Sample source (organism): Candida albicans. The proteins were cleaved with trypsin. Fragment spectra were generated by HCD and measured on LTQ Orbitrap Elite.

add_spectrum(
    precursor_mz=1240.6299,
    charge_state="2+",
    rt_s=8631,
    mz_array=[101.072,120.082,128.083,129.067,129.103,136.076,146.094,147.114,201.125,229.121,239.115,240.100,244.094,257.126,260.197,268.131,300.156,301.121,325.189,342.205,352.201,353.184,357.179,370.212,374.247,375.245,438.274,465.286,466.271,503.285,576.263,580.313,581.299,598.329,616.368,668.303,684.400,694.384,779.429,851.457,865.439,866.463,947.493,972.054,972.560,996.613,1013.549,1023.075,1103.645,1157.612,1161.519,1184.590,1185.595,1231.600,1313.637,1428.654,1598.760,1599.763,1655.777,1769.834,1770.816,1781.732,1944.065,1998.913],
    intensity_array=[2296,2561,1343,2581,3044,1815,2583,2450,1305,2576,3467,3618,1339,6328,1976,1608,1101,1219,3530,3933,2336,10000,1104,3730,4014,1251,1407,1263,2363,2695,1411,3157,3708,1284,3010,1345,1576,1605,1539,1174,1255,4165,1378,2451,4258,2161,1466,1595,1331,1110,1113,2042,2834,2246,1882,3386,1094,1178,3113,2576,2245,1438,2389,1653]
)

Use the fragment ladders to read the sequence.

Neutral mass 2479.245 Da (precursor m/z 1240.6299, 2+).

y-ion series, C-terminus onward, starting at 19.018 (water plus a proton):
y1 147.114: +128.096 = K
y2 260.197: +113.083 = L/I
y3 374.247: +114.050 = N
y4 503.285: +129.038 = E
y5 616.368: +113.083 = L/I
y6 779.429: +163.061 = Y
y7 866.463: +87.034 = S
y8 1013.549: +147.086 = F
y(n) 1313.637: +300.088 = unidentified residues
y(n) 1428.654: +115.017 = D
y(n) 1598.760: +170.106 = a gap consistent with A + V, or G + L/I
y(n) 1655.777: +57.017 = G
y(n) 1769.834: +114.057 = N
From the last y ion up to MH+: 710.42 = unidentified residues

b ladder (N-terminus first), start = proton (1.007):
b2 257.126: +256.119 = maybe Q + Q
b3 370.212: +113.086 = L/I
b5 598.329: +228.117 = a gap consistent with D + L/I, or E + V

Between the cleavages of b 598.329 and y 1769.834, by the precursor mass: 113.10 = L/I

From these steps alone: [256.119 Da]L[228.117 Da]LNG[170.106 Da]D[300.088 Da]FSYLENLK. Read L as L or I.

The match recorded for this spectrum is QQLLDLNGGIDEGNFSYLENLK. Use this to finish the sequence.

256.119 Da is QQ, whose residues add up to 256.117.
228.117 Da is LD, whose residues add up to 228.111.
170.106 Da is GI, whose residues add up to 170.106.
300.088 Da is EGN, whose residues add up to 300.107.
The whole peptide comes to 2479.223 Da, against 2479.245 measured.

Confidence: 0.99
Annotated peaks: 101.072 a1, 120.082 imm. F, 129.103 y1-H2O, 136.076 imm. Y, 147.114 y1, 201.125 int(LD-CO), 229.121 int(LD), 239.115 b2-H2O, 240.100 b2-NH3, 244.094 int(EN), 257.126 b2, 260.197 y2, 342.205 int(LLD), 352.201 b3-H2O, 353.184 b3-NH3, 357.179 int(LEN), 370.212 b3, 374.247 y3, 465.286 b4-H2O, 466.271 b4-NH3, 503.285 y4, 580.313 b5-H2O, 581.299 b5-NH3, 598.329 b5, 616.368 y5, 694.384 b6-NH3, 779.429 y6, 865.439 b8-NH3, 866.463 y7, 1013.549 y8, 1184.590 y10, 1185.595 y10 iso1, 1231.600 precursor-H2O²⁺, 1313.637 y11, 1428.654 y12, 1598.760 y14, 1599.763 y14 iso1, 1655.777 y15, 1769.834 y16